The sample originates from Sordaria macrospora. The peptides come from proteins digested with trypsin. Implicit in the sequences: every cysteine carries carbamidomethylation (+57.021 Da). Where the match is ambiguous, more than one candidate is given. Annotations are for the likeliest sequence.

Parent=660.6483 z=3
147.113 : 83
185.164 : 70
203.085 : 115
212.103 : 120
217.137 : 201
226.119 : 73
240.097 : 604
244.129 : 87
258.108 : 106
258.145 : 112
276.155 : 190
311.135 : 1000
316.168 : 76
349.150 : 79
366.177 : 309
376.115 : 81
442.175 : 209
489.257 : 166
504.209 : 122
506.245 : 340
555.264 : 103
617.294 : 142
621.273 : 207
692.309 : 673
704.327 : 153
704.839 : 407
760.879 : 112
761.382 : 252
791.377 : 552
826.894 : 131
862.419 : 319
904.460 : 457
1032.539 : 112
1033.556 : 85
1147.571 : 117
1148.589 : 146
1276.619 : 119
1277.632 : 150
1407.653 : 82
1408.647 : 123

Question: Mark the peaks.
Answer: y1+ at 147.11; internal AM at 203.09; b2-H2O+ at 240.10; internal DK at 244.13; b2+ at 258.11; y2-H2O+ at 258.15; y2+ at 276.16; y5++ at 311.14; internal AMI at 316.17; internal MED at 376.12; b4-H2O+ at 442.18; internal MEDK at 504.21; y4+ at 506.25; b5-H2O+ at 555.26; y5+ at 621.27; y6+ at 692.31; y12++ at 704.33; y13++ at 760.88; y7+ at 791.38; y8+ at 904.46; y9+ at 1032.54; y10+ at 1147.57; y11+ at 1276.62; y11+ isotope at 1277.63; y12+ at 1407.65; y12+ isotope at 1408.65

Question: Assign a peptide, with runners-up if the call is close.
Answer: EQAMIMEDKLVADTEEK 99%

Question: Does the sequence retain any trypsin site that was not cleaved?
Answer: 1 (after K9).

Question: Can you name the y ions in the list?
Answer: y1, y2, y4, y5, y6, y7, y8, y9, y10, y11, y12 and y13.